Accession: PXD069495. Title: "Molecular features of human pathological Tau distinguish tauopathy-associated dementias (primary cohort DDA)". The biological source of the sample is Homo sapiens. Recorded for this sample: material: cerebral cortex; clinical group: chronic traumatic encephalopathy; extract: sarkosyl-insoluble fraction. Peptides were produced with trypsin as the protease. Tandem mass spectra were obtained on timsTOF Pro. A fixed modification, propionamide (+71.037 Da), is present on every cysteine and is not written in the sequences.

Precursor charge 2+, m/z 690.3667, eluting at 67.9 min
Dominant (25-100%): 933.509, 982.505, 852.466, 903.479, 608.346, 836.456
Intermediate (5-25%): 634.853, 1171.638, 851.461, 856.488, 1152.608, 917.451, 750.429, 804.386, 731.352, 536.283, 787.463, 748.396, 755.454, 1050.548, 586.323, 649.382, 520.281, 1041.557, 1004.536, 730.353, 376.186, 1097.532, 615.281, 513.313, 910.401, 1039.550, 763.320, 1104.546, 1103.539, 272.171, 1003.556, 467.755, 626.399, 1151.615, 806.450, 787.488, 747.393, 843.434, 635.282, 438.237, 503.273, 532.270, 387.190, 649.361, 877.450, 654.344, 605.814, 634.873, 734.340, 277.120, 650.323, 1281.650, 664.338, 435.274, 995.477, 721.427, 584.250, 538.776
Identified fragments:
b(3)	376.186
y(3)	438.237
y(5)	608.346
y(6)	721.427
y(7)	836.456
y(8)	933.509
y(10)	1151.615
Match: VEFAPDIGLQYK
Confidence: near certain
Runners-up: none
Modified residues: none; Molecular formula: C65H98N14O19; Cleavages seen: 7 of 11; Precursor neutral mass: 1378.719 Da; Order taken from the database: V1-E2, G8-L9, Q10-K12